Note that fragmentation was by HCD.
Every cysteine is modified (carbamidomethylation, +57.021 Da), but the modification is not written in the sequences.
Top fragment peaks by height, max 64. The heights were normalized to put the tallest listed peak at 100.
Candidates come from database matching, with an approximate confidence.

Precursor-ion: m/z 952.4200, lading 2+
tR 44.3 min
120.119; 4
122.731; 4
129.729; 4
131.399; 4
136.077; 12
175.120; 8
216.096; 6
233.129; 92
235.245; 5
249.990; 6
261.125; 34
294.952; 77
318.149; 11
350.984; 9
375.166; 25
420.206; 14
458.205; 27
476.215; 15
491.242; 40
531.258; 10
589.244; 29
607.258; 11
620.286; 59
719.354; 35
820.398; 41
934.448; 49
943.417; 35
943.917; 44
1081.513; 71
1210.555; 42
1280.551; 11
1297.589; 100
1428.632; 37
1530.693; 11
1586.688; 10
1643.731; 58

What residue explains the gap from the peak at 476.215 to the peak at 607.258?
The peaks are 131.043 apart, matching methionine (M) with residue mass 131.040.

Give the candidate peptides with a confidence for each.
PYGGTMSEFNTVEANMR
Est. probability: 0.99

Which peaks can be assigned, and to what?
y1 (175.120), y3 (420.206), y4 (491.242), y5 (620.286), y6 (719.354), y7 (820.398), y8 (934.448), y9 (1081.513), y10 (1210.555), y11 (1297.589), y12 (1428.632), y14 (1586.688), y15 (1643.731), b2 (261.125), b3 (318.149), b4 (375.166), b5 (476.215), b6 (607.258), y11-NH3 (1280.551), b5-H2O (458.205), b6-H2O (589.244), a2 (233.129), precursor-H2O 2+ (943.417), precursor-NH3 2+ (943.917), imm. Y (136.077)

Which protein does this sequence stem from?
Glutamate--cysteine ligase catalytic subunit (GCLC, P48506), residues 109 to 125.

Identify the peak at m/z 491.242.
For m/z 491.242, the assignment is y4: the last 4 residues (ANMR), charge 1+.

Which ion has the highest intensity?
Peak m/z 1297.589 -> y11: the last 11 residues (SEFNTVEANMR), charge 1+.